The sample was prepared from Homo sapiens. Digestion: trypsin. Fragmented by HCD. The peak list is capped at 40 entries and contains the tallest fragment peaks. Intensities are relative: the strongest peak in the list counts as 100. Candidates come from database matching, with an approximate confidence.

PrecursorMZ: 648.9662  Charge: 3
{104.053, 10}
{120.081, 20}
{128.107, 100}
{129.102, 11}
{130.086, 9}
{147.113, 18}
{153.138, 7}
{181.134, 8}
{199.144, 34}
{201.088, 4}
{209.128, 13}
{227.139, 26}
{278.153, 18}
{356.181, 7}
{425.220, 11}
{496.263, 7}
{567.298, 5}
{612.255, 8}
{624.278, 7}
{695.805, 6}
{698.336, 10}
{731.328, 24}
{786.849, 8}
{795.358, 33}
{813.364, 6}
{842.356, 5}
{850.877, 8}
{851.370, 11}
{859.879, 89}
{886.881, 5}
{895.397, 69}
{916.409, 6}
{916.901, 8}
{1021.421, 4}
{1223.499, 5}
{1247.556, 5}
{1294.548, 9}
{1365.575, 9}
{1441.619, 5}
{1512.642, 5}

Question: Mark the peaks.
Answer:
147.113,y1
278.153,y2
425.220,y3
496.263,y4
567.298,y5
698.336,y6
813.364,y7
695.805,y11++
731.328,y12++
795.358,y13++
859.879,y14++
895.397,y15++
227.139,b2
356.181,b3
1247.556,b10
624.278,b10++
129.102,y1-H2O
130.086,y1-NH3
786.849,y13-NH3++
850.877,y14-H2O++
851.370,y14-NH3++
886.881,y15-NH3++
209.128,b2-H2O
128.107,a1
199.144,a2
201.088,internal-AE
104.053,imm(M)
120.081,imm(F)

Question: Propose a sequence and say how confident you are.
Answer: (ac)-LAEQAERYEDMAAFMK
Assignment confidence: 0.99

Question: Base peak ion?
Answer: Ion a1 is the peak at m/z 128.107: the first residue (L), charge 1+, minus CO.

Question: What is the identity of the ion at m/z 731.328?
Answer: Ion: y12++. m/z: 731.328. Corresponds to the last 12 residues (AERYEDMAAFMK), charge 2+.